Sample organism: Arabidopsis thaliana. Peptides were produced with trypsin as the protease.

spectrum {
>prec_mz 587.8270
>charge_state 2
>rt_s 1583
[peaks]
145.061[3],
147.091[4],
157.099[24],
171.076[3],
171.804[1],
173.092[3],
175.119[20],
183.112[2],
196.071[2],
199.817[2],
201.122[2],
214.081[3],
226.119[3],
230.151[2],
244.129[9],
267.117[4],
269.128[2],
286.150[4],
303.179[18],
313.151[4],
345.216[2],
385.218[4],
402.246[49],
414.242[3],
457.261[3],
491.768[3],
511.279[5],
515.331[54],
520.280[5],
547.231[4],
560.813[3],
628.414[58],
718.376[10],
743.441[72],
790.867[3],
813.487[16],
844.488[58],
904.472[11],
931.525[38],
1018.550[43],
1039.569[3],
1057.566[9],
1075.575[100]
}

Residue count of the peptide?
Residues: 11.

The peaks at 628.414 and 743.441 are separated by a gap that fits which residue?
The gap amounts to 115.027; the matching residue is aspartate (D) at residue mass 115.027.

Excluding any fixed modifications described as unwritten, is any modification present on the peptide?
No modification to report.

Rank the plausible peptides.
VGSSTDLIVQR (firm)

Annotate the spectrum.
1075.575 is y10, 743.441 is y6, 844.488 is y7, 628.414 is y5, 515.331 is y4, 402.246 is y3, 1018.550 is y9, 931.525 is y8, 157.099 is b2, 175.119 is y1, 303.179 is y2, 244.129 is b3, 1057.566 is y10-H2O, 313.151 is b4-H2O, 286.150 is y2-NH3, 547.231 is b6, 385.218 is y3-NH3, 145.061 is internal-GS, 226.119 is b3-H2O, 457.261 is y8-H2O(2+)

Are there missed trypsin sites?
None present.

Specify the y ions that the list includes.
y1, y2, y3, y4, y5, y6, y7, y8, y9 and y10.

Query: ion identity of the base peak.
The identity of the m/z 1075.575 peak is y10: the last 10 residues (GSSTDLIVQR), charge 1+.

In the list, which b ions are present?
b2, b3 and b6.